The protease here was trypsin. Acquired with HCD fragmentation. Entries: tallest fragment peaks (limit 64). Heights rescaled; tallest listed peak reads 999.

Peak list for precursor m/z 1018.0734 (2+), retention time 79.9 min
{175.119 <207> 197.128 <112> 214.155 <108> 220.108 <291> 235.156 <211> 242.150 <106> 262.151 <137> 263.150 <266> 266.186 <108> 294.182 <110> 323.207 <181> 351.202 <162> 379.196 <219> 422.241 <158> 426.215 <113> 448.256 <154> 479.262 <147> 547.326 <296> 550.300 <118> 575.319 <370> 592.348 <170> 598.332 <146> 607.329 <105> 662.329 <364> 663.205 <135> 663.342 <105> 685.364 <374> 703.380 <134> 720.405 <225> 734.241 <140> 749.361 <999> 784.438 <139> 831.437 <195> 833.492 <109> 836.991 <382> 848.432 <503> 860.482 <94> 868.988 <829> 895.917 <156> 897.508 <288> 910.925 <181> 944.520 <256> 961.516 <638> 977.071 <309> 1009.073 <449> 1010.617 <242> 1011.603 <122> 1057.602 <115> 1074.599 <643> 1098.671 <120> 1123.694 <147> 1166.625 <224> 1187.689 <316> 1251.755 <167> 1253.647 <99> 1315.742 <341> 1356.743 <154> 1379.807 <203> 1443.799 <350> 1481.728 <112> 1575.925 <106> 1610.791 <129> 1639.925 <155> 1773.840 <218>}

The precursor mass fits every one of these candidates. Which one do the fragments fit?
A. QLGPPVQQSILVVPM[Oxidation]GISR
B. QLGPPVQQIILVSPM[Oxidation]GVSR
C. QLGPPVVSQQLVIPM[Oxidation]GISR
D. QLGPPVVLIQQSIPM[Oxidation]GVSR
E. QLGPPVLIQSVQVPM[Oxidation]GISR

Choice B (QLGPPVQQIILVSPM[Oxidation]GVSR).

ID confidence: 99%
Interpreted peaks: 175.12: y1+; 262.15: y2+; 662.33: y6+; 749.36: y7+; 848.43: y8+; 961.52: y9+; 1074.60: y10+; 1187.69: y11+; 1315.74: y12+; 1443.80: y13+; 1639.93: y15+; 868.99: y16++; 897.51: y17++; 242.15: b2+; 592.35: b6+; 720.41: b7+; 598.33: y6-CH4SO+; 685.36: y7-CH4SO+; 1379.81: y13-CH4SO+; 1575.93: y15-CH4SO+; 836.99: y16-CH4SO++; 860.48: y16-NH3++; 379.20: b4-NH3+; 575.32: b6-NH3+; 703.38: b7-NH3+; 831.44: b8-NH3+; 944.52: b9-NH3+; 1057.60: b10-NH3+; 214.16: a2+; 1009.07: p-H2O++; 197.13: internal PV; 294.18: internal PPV; 351.20: internal GPPV; 422.24: internal PPVQ; 550.30: internal PPVQQ